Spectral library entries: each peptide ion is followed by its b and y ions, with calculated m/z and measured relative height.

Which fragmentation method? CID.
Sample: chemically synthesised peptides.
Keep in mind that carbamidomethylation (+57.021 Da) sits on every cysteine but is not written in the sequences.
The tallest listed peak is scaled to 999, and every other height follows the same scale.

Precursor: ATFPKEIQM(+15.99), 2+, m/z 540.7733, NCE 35
166.053 80 y(1)+
173.092 20 b(2)+
294.112 50 y(2)+
320.160 30 b(3)+
381.197 70 y(6)++
407.196 20 y(3)+
417.213 10 b(4)+
454.731 999 y(7)++
458.250 30 b(8)++
505.255 20 y(8)++
664.333 30 y(5)+
674.351 20 b(6)+
761.386 819 y(6)+
787.435 110 b(7)+
908.455 120 y(7)+
915.493 330 b(8)+

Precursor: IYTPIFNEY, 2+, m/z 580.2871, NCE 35
182.081 220 y(1)+
277.155 130 b(2)+
311.124 70 y(2)+
378.202 669 b(3)+
425.167 519 y(3)+
475.255 110 b(4)+
572.235 949 y(4)+
588.339 350 b(5)+
685.319 30 y(5)+
735.408 689 b(6)+
782.372 999 y(6)+
849.451 140 b(7)+
883.420 40 y(7)+
978.493 460 b(8)+

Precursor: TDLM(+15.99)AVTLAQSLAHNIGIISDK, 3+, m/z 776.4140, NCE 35
330.166 50 b(3)+
349.172 20 y(3)+
430.248 10 y(8)++
462.256 20 y(4)+
477.201 110 b(4)+
498.777 30 y(9)++
534.296 20 y(10)++
548.238 100 b(5)+
590.838 20 y(11)++
632.361 90 y(6)+
634.354 60 y(12)++
647.307 170 b(6)+
698.383 100 y(13)++
733.902 320 y(14)++
734.877 80 b(14)++
745.445 60 y(7)+
748.355 60 b(7)+
790.444 150 y(15)++
791.898 40 b(15)++
840.968 979 y(16)++
848.440 50 b(16)++
859.488 30 y(8)+
861.439 30 b(8)+
876.951 20 b(17)++
890.502 649 y(17)++
926.020 999 y(18)++
932.476 30 b(9)+
933.493 20 b(18)++
996.547 30 y(9)+
999.538 639 y(19)++
1033.551 60 b(20)++
1056.080 190 y(20)++
1067.584 20 y(10)+
1113.594 20 y(21)++
1180.668 10 y(11)+
1267.700 10 y(12)+

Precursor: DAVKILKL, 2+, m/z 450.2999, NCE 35
132.102 92 y(1)+
187.071 574 b(2)+
260.197 351 y(2)+
286.140 240 b(3)+
307.734 74 y(5)++
320.705 19 b(6)++
357.268 574 y(6)++
373.281 185 y(3)+
384.753 777 b(7)++
392.786 962 y(7)++
414.235 111 b(4)+
486.365 370 y(4)+
527.319 351 b(5)+
614.460 943 y(5)+
640.403 999 b(6)+
713.528 426 y(6)+
768.498 296 b(7)+

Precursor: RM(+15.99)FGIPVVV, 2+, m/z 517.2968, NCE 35
217.155 60 y(2)+
409.223 70 b(7)++
413.276 350 y(4)+
458.757 999 b(8)++
508.234 100 b(4)+
621.318 400 b(5)+
817.439 190 b(7)+
916.507 30 b(8)+